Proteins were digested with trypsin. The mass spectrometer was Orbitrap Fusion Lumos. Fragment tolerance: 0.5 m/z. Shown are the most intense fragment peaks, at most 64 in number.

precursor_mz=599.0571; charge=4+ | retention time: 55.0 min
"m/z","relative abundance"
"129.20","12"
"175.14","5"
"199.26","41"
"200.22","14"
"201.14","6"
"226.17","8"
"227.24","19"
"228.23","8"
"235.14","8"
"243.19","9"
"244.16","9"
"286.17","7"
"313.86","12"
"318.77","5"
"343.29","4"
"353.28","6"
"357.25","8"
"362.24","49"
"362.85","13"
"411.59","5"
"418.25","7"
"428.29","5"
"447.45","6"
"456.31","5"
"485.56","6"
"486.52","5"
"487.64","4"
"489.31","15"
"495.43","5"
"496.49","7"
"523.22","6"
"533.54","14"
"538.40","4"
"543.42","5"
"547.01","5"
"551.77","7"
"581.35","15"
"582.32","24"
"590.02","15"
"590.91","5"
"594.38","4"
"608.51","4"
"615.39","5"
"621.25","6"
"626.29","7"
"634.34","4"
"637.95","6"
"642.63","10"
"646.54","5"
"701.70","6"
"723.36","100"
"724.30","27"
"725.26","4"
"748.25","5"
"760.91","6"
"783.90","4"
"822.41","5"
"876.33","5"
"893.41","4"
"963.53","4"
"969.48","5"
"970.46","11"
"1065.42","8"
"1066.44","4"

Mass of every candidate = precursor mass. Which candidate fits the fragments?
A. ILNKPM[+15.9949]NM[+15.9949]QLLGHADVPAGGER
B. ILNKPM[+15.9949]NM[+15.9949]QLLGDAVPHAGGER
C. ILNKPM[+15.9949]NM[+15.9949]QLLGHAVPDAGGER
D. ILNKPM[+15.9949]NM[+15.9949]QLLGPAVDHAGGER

Answer: B
Ion types: b and y; matched: 19 for A, 25 for B, 19 for C and 21 for D.

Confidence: 99%
Fragment annotation:
175.14 y1+
418.25 y4+
489.31 y5+
626.29 y6+
313.86 y6++
723.36 y7+
362.24 y7++
822.41 y8+
893.41 y9+
1065.42 y11+
533.54 y11++
590.02 y12++
646.54 y13++
783.90 y15++
642.63 y18+++
227.24 b2+
357.25 b6++
551.77 b9++
286.17 y2-H2O+
343.29 y3-H2O+
226.17 b4-H2O++
199.26 a2+
538.40 a5+
724.30 y7+ isotope
1066.44 y11+ isotope